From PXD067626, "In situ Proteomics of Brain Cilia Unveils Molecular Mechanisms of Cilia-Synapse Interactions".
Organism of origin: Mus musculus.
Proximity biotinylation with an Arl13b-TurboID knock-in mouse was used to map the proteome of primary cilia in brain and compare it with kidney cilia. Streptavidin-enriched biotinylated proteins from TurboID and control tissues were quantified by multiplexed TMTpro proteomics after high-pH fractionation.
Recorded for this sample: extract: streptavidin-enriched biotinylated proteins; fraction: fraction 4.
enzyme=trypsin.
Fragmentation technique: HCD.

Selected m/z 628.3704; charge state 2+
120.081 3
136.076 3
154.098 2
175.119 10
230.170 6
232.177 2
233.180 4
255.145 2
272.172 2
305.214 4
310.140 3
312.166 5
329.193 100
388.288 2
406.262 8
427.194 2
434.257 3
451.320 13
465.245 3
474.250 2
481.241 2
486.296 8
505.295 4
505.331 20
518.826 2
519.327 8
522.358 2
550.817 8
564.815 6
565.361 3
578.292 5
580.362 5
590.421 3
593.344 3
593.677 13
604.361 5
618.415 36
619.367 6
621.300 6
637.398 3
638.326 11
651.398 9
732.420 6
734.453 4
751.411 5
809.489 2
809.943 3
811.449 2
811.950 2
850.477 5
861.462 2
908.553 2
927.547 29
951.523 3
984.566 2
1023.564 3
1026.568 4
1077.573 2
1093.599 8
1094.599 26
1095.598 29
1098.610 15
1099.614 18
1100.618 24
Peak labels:
175.119 y1
272.172 y2
329.193 y3
638.326 y6
751.411 y7
850.477 y8
406.262 b1
505.331 b2
618.415 b3
927.547 b6
984.566 b7
255.145 y2-NH3
312.166 y3-NH3
427.194 y4-NH3
621.300 y6-NH3
590.421 a3
619.367 parent-H2O²⁺
310.140 internal PPD
305.214 whole tag
Plausible peptides:
* [TMTpro]-TVLPPDGPR (0.99)
Modifications: a TMTpro tag on the N-terminus
Molecular formula: C50[13C]7H95N13[15N]2O16
Monoisotopic mass: 1254.7257 Da
Matched intensity: 47%
Bonds covered: 6 of 8
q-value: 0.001
Residues the ladder does not order: P4-D6